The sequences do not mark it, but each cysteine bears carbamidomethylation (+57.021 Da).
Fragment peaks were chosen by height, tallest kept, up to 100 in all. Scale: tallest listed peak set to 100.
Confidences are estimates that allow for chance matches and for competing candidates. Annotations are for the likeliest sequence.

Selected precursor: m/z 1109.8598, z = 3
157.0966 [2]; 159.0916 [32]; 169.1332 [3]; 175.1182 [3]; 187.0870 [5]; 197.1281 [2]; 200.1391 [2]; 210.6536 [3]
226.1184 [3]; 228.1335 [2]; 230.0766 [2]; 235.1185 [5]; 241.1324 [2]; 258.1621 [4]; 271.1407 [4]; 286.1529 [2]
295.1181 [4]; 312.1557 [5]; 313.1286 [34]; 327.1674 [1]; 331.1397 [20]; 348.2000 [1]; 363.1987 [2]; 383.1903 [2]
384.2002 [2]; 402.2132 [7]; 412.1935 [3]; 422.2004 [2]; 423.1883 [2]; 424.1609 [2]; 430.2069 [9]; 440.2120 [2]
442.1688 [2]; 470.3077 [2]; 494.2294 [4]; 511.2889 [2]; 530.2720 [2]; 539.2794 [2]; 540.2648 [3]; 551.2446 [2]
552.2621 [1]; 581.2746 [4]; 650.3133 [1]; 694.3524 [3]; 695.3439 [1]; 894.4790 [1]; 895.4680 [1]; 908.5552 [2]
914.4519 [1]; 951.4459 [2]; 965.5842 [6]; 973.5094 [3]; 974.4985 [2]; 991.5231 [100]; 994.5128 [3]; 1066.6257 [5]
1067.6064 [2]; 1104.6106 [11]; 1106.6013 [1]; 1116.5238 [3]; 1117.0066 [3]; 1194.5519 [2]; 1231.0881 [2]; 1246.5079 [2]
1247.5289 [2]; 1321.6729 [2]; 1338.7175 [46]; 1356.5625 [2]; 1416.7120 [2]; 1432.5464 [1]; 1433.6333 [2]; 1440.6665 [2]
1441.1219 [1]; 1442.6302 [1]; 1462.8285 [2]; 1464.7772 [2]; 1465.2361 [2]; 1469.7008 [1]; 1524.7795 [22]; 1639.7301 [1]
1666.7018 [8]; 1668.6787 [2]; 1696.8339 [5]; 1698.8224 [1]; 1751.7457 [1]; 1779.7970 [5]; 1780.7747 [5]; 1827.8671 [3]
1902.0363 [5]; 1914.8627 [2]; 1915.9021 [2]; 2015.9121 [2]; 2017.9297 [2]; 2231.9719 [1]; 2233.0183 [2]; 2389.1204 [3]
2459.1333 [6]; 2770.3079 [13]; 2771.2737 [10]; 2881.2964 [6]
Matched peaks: y1 +R 175.12, y3 +ST 363.20, y4 +M 494.23, y5 +S 581.27, y6 +L 694.35, y8 +SL 894.48, y9 +P 991.52, y10 +I 1104.61, y12 +PH 1338.72, y14 +GE 1524.78, y16 +GD 1696.83, y17 +M 1827.87, y17 2+ 914.45, y21 2+ 1116.52, y23 2+ +GV 1194.55, y24 +A 2459.13, y27 +PVD 2770.31, b3 +GSW 331.14, b4 +V 430.21, y9-H2O 973.51, y9-NH3 974.50, y12-NH3 1321.67, y28-NH3 2881.30, y28-H2O 2+ 1440.67, b3-H2O 313.13, b4-H2O 412.19, b5-H2O 540.26, a4 402.21, internal GV 157.10, internal PV-CO 169.13, internal PV 197.13, internal VQ-CO 200.14, internal QP 226.12, internal VQ 228.13, internal GDG 230.08, internal PH 235.12, internal WV-CO 258.16, internal WV 286.15, internal PVD 312.16, internal PHI 348.20, internal PVDA 383.19, internal QPVD 440.21, internal PVDAGV 539.28, W immonium 159.09
Rank 1: GSWVQPVDAGVSETSMGDGEPHIPSLLSMSTR, 0.99
Mods: none; Precursor error: +0.8 ppm; Intensity explained: 74%; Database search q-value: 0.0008

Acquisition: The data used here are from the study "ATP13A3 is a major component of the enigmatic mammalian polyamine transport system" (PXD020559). Source organism: Cricetulus griseus. Experimental condition: strain: CHO cells; material: cells; extract: membrane fraction. Cleaved with trypsin. Measured on Q Exactive HF. Charge deconvolution was applied to those fragments whose charge was readable.